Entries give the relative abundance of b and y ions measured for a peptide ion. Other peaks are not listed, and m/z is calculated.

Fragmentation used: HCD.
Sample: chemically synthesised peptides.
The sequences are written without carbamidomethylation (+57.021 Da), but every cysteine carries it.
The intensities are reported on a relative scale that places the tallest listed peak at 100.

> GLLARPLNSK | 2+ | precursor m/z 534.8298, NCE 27
147.113 41 y1
171.113 49 b2
234.145 52 y2
284.197 32 b3
348.188 21 y3
355.234 7 b4
393.235 11 y7++
449.777 100 y8++
461.272 2 y4
461.777 9 b9++
506.319 9 y9++
511.335 52 b5
558.325 48 y5
608.388 2 b6
714.426 25 y6
721.472 29 b7
785.463 79 y7
835.515 80 b8
898.547 75 y8
922.547 42 b9

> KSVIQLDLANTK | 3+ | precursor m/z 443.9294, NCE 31
147.113 11 y1
214.647 4 b4++
216.134 7 b2
248.160 28 y2
273.666 6 y5++
278.676 14 b5++
315.203 37 b3
362.203 41 y3
387.721 1 y7++
428.287 96 b4
433.241 100 y4
546.325 87 y5
556.345 54 b5
661.352 100 y6
669.429 6 b6
774.436 35 y7
784.456 20 b7
902.494 1 y8

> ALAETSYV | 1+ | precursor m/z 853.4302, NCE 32
185.128 100 b2
256.166 89 b3
281.150 68 y2
368.182 8 y3
385.208 43 b4
469.229 10 y4
486.256 18 b5
573.288 11 b6
598.272 3 y5
736.351 3 b7

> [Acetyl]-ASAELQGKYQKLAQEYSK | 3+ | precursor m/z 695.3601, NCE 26
147.113 13 y1
201.087 41 b2
234.145 21 y2
272.124 50 b3
397.208 16 y3
401.167 75 b4
483.766 11 y8++
514.251 25 b5
629.327 22 y10++
654.309 14 y5
680.367 13 b12++
693.375 8 y11++
721.886 80 y12++
725.346 49 y6
785.915 66 y13++
838.430 46 y7
842.457 100 y14++
906.978 90 y15++
942.497 29 y16++
966.525 20 y8
986.013 35 y17++
1118.548 12 b10

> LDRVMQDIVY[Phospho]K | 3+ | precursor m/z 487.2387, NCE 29
147.113 6 y1
229.118 8 b2
242.648 2 b4++
245.109 2 y3++
301.651 4 y4++
308.168 2 b5++
372.197 5 b6++
385.219 10 b3
390.142 63 y2
429.711 14 b7++
484.288 18 b4
489.211 100 y3
602.295 29 y4
615.328 36 b5
657.302 2 b10++
673.812 25 y10++
717.322 37 y5
743.387 10 b6
845.380 2 y6
858.414 56 b7
971.498 3 b8

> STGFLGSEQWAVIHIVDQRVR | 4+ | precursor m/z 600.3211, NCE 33
175.119 10 y1
189.087 30 b2
246.108 13 b3
274.187 2 y2
279.677 45 y4++
341.533 3 y8+++
393.177 12 b4
443.267 4 y7++
497.956 2 y12+++
506.261 3 b5
511.796 25 y8++
558.347 29 y4
568.338 32 y9++
612.667 4 y15+++
617.873 47 y10++
631.674 3 y16+++
653.391 100 y11++
669.369 6 y17+++
673.374 2 y5
746.431 94 y12++
772.442 6 y6
810.460 43 y13++
874.981 21 y14++
885.526 3 y7
918.497 14 y15++
947.008 79 y16++
1003.550 14 y17++
1022.585 2 y8

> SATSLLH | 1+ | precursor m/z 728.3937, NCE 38
156.077 100 y1
159.076 17 b2
260.124 10 b3
269.161 27 y2
347.156 8 b4
382.245 3 y3
460.240 3 b5